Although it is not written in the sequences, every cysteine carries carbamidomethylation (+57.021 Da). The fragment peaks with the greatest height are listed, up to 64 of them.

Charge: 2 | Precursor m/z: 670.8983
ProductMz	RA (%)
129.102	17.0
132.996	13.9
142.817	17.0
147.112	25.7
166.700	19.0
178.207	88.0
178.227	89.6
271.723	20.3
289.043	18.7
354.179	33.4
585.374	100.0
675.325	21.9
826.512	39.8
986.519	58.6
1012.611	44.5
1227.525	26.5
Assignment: VGTASVLQPVK[GG]K [90%]
Explained intensity: 36% | From protein: Transcriptional regulator QRICH1 (QRICH1, Q2TAL8) | Organism: Homo sapiens | Order not fixed by the main ion series: V1-A4, S5-V6, L7-Q8, P9-K11
Peak annotations: {"a2": 129.102, "y1": 147.112, "y4": 585.374, "y6": 826.512, "y8": 1012.611}

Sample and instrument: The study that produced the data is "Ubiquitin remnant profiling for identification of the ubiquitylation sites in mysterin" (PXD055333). The sample was obtained from Homo sapiens. The sample: strain: HEK293T; material: cells; genotype: mysterin RZ finger mutant (H4509A) overexpression; extract: K-ε-GG ubiquitin remnant peptide enrichment. The digest was prepared with trypsin. These are HCD spectra acquired on Orbitrap Fusion Lumos.